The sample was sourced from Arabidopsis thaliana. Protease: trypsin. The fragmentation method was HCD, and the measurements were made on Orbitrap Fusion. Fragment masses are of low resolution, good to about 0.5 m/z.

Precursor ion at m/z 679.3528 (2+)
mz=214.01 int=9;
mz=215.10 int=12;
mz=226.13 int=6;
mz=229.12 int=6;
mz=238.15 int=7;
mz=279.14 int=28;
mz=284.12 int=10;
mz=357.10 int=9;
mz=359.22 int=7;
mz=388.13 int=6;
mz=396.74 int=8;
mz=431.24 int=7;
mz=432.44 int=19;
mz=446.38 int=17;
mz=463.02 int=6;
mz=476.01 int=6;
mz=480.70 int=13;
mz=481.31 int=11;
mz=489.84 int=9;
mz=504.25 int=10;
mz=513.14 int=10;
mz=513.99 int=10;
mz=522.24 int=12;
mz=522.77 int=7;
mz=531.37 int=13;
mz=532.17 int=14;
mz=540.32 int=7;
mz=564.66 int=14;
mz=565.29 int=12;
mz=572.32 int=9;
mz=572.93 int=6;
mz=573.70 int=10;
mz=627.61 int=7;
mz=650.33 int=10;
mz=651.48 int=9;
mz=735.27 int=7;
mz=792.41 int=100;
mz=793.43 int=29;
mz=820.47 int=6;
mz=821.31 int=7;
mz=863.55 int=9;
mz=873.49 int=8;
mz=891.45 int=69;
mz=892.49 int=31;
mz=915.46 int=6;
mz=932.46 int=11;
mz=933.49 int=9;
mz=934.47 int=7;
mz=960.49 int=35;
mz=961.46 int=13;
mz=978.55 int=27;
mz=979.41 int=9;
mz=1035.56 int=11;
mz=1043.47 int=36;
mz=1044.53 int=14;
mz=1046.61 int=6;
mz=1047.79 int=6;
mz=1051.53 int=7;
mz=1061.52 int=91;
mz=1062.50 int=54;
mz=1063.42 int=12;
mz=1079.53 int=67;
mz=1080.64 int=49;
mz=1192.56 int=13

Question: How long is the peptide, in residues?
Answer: It contains 13 residues.

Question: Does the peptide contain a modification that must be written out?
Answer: No, there is none to report.

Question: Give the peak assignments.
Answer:
- y2, 279.14
- b3, 357.10
- b4, 504.25
- b7, 735.27
- b8, 792.41
- b8^2, 396.74
- b9, 891.45
- b9^2, 446.38
- b10, 978.55
- b10^2, 489.84
- b11, 1079.53
- b11^2, 540.32
- b12, 1192.56
- b9-18, 873.49
- b10-18, 960.49
- b11-18, 1061.52
- a6, 650.33
- a11, 1051.53
- b8 13C, 793.43
- b9 13C, 892.49
- b10 13C, 979.41
- b11-18 13C, 1062.50
- b11 13C, 1080.64

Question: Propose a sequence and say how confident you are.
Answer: KLDFSSGGVSTIF
ID confidence: 0.99
Other possibilities: none

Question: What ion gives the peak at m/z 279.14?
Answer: Ion: y2. m/z: 279.14. Corresponds to the last 2 residues (IF), charge 1+.

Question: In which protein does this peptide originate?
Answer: Patellin-3 (PATL3, Q56Z59), residues 266 to 278 (other genes whose proteins hold it: 2).

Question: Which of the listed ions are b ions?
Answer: b3, b4, b7, b8, b9, b10, b11 and b12.

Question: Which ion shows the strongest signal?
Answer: Assignment for m/z 792.41: b8, i.e. the first 8 residues (KLDFSSGG), charge 1+.